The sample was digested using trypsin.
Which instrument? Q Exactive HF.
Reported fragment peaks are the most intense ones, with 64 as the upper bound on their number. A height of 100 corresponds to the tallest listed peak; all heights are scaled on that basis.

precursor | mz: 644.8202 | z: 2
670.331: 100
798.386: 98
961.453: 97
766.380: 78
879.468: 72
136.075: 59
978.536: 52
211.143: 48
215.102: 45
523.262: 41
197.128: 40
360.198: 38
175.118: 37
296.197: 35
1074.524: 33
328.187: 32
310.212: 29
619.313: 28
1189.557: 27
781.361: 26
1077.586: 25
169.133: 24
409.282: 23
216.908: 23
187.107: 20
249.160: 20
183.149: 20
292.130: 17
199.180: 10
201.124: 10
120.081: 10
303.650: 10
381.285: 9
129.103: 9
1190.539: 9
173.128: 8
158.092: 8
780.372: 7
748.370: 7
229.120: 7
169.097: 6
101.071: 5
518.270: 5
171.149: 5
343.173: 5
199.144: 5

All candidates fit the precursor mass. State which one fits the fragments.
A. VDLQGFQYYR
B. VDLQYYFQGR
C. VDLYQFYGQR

Final answer: C, VDLYQFYGQR.

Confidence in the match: 0.99
Labelled peaks: 101.071 imm Q, 120.081 imm F, 136.075 imm Y, 158.092 y1-NH3+, 175.118 y1+, 187.107 a2+, 201.124 int(DL-CO), 215.102 b2+, 229.120 int(DL), 292.130 int(YQ), 328.187 b3+, 343.173 y3-NH3+, 360.198 y3+, 523.262 y4+, 619.313 b5+, 670.331 y5+, 748.370 b6-H2O+, 766.380 b6+, 781.361 y6-NH3+, 798.386 y6+, 961.453 y7+, 1074.524 y8+, 1189.557 y9+